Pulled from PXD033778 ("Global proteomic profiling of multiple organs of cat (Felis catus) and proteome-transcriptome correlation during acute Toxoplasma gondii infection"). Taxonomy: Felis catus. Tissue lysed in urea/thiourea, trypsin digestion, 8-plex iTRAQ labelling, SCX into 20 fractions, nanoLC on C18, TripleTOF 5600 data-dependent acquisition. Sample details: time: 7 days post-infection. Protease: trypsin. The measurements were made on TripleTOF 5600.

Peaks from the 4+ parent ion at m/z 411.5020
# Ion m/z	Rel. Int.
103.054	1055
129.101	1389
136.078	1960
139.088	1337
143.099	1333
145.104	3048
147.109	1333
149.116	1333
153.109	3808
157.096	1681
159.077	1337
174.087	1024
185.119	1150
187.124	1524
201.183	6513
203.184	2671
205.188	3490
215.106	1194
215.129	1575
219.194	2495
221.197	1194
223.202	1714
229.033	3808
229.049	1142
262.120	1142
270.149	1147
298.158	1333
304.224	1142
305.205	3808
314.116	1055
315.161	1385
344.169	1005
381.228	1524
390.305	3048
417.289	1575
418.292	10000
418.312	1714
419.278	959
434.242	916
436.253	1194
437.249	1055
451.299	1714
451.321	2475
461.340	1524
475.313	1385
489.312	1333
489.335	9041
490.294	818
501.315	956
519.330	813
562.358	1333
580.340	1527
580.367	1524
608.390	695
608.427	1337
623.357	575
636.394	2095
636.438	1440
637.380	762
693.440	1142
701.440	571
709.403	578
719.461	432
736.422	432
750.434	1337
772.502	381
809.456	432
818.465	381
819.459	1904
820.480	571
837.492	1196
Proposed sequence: [iTRAQ8plex]-LAFNSLLEK[iTRAQ8plex]
How sure: 0.99
Formula: C62[13C]14H127N17[15N]2O20; Calculated mass: 1641.9915 Da; Mass error: -7.7 ppm; Intensity explained: 30%; Bonds covered: 8 of 8; Source protein: Pre-mRNA processing factor 40 homolog A (PRPF40A, A0ABI7XY61); Protein's organism: Felis catus; Neutral mass: 1641.979 Da; Order taken from the database: none
Identified fragments: 390.305 a1+, 418.292 b1+, 451.321 y1+, 461.340 a2+, 489.335 b2+, 562.358 y2-H2O+, 580.367 y2+, 636.394 b3+, 693.440 y3+, 750.434 b4+, 819.459 b5-H2O+, 837.492 b5+